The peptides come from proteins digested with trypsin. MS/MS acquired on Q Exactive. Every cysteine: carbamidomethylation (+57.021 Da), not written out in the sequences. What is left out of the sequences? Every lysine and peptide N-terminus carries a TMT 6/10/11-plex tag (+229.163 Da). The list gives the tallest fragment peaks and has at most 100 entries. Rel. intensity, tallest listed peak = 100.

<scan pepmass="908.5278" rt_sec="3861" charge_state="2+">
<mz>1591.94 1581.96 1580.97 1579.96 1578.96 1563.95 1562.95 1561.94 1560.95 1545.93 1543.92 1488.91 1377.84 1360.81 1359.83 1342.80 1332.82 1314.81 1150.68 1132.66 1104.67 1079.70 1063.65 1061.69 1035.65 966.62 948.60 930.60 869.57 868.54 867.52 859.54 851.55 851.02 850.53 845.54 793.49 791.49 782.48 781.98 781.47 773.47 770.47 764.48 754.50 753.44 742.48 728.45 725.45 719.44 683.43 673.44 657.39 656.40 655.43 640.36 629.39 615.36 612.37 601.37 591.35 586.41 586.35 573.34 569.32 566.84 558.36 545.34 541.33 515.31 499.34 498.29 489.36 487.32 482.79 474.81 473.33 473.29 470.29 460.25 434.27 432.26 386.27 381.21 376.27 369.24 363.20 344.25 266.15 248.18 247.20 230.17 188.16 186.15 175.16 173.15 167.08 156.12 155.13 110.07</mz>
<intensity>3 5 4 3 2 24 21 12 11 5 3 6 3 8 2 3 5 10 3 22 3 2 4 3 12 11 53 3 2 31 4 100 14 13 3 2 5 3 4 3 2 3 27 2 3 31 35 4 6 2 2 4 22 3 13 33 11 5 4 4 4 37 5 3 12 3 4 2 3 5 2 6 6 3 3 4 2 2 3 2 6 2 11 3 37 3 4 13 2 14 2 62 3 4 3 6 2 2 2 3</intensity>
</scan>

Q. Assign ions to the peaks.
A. cleaved tag (230.17), y1 (376.27), b1 (386.27), b6++ (434.27), y7-H3PO4++ (474.81), b7++ (482.79), a2 (487.32), y2 (489.36), b2-NH3 (498.29), b2 (515.31), a3 (558.36), b9-H3PO4++ (566.84), b3-NH3 (569.32), b3 (586.35), y3 (586.41), b10-H3PO4++ (615.36), a4 (629.39), b4-NH3 (640.36), y4-H3PO4 (655.43), b4 (657.39), a5 (742.48), b5-NH3 (753.44), y5-H3PO4 (754.50), b5 (770.47), y6-H3PO4 (851.55), parent-H3PO4++ (859.54), b6 (867.52), y7-H3PO4 (948.60), a8 (1035.65), y8-H3PO4 (1061.69), b8 (1063.65), b9-H3PO4 (1132.66), b11-H3PO4 (1342.80)

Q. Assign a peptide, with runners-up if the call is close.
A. REAALPPVS[+79.9663]PLK
Match probability: 99%